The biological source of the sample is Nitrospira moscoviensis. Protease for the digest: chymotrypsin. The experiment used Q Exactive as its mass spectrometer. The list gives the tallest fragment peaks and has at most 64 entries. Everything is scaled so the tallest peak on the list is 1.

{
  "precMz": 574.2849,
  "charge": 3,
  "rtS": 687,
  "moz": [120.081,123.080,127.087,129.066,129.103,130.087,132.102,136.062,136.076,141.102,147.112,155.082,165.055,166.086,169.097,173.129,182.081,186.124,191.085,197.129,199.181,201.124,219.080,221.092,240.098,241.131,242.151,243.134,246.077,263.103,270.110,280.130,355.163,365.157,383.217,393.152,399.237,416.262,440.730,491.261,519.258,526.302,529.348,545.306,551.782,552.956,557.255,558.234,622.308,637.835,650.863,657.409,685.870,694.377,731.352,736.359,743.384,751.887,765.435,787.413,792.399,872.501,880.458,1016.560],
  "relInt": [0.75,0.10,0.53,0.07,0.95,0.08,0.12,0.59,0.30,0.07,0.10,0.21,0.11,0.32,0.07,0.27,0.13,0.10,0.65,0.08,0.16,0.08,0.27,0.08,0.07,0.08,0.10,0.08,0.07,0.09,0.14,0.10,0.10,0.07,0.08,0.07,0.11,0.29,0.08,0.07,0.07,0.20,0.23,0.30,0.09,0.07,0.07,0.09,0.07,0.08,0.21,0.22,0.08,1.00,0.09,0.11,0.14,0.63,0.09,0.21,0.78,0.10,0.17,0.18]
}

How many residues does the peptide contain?
The peptide has 16 residues.

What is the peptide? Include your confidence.
#1 M[+15.9949]ADSGARGSSQQIRQL (0.99)

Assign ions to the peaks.
132.102 -> y1+ +L, 416.262 -> y3+ +RQ, 529.348 -> y4+ +I, 657.409 -> y5+ +Q, 872.501 -> y7+ +SQ, 1016.560 -> y9+ +GS, 650.863 -> y12++ +GAR, 694.377 -> y13++ +S, 751.887 -> y14++ +D, 787.413 -> y15++ +A, 219.080 -> b2+ +M[+15.9949]A, 731.352 -> b14++, 242.151 -> y2-H2O+, 243.134 -> y2-NH3+, 399.237 -> y3-NH3+, 685.870 -> y13-NH3++, 743.384 -> y14-NH3++, 155.082 -> b2-CH4SO+, 270.110 -> b3-CH4SO+, 191.085 -> a2+, 552.956 -> precursor-CH4SO+++

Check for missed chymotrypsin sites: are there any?
It has none.

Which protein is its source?
DNA-directed RNA polymerase subunit beta' (rpoC, A0A0K2G9J9), residues 707 to 722.

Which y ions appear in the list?
y1, y3, y4, y5, y7, y9, y12, y13, y14 and y15.

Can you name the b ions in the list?
b2 and b14.